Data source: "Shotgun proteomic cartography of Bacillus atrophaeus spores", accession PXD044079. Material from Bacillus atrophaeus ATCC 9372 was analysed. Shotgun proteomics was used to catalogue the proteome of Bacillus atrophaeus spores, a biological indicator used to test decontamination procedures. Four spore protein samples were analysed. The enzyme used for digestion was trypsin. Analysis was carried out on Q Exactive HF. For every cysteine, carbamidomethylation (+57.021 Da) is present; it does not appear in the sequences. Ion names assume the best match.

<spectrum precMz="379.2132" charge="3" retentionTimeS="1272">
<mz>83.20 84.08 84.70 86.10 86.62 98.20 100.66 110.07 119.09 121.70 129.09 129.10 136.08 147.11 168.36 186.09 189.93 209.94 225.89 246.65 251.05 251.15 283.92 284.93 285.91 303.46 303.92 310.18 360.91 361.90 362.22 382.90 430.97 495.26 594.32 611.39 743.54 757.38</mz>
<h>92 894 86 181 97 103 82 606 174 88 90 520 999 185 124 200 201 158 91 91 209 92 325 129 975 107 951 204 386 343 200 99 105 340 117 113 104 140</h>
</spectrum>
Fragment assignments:
  147.11 y1
  310.18 y2
  495.26 y4
  594.32 y5
  757.38 y6
  129.10 y1-H2O
  362.22 b3-NH3
  84.08 imm K-NH3
  86.10 imm L/I
  110.07 imm H
  136.08 imm Y
Possible identities:
- KLHYVGQYK: 99%
PTMs: none; Chemical formula: C54H82N14O13; Calculated mass: 1134.6186 Da; Explained intensity: 44%; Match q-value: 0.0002; Precursor neutral mass: 1134.618 Da; Residues the ladder does not order: K1-H3, G6-Q7